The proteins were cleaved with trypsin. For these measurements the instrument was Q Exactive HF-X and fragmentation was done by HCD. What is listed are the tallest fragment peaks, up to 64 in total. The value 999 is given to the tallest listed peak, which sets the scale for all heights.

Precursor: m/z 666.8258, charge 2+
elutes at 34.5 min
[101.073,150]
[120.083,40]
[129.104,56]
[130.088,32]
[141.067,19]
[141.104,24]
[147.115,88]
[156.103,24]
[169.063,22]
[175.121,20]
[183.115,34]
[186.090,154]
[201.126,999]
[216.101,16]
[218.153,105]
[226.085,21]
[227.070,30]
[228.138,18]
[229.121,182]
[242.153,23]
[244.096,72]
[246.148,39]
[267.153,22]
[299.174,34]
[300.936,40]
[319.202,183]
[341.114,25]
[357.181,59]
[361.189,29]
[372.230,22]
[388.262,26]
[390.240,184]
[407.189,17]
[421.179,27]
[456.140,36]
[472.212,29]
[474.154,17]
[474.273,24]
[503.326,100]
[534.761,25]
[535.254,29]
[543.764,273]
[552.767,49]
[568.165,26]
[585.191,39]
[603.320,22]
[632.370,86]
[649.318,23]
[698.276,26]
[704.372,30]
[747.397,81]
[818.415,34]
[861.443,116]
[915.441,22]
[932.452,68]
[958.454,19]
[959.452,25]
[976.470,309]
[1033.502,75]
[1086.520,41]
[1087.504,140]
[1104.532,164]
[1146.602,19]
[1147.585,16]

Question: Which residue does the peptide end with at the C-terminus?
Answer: Lysine, written K.

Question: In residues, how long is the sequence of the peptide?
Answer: Residue count: 12.

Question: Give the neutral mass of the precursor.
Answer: 1331.637 Da, from (m/z − 1.00728) × 2.

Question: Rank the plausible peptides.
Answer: DIQDNDELATAK
Estimated probability: 0.99

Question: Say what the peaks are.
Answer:
147.12 → y1
218.15 → y2
319.20 → y3
390.24 → y4
503.33 → y5
632.37 → y6
747.40 → y7
861.44 → y8
976.47 → y9
1104.53 → y10
552.77 → y10 2+
229.12 → b2
357.18 → b3
472.21 → b4
129.10 → y1-H2O
130.09 → y1-NH3
372.23 → y4-H2O
958.45 → y9-H2O
959.45 → y9-NH3
1086.52 → y10-H2O
1087.50 → y10-NH3
543.76 → y10-H2O 2+
201.13 → a2
216.10 → int QD-CO
242.15 → int IQ
244.10 → int QD
474.15 → int DNDE
101.07 → immonium Q
Likely co-fragmented peptide: ANLTNNTELGER (2+), giving y1 175.12, b2 186.09, b3 299.17, y3 361.19, y4 474.27, y5 603.32, y7 818.42, y8 932.45, y9 1033.50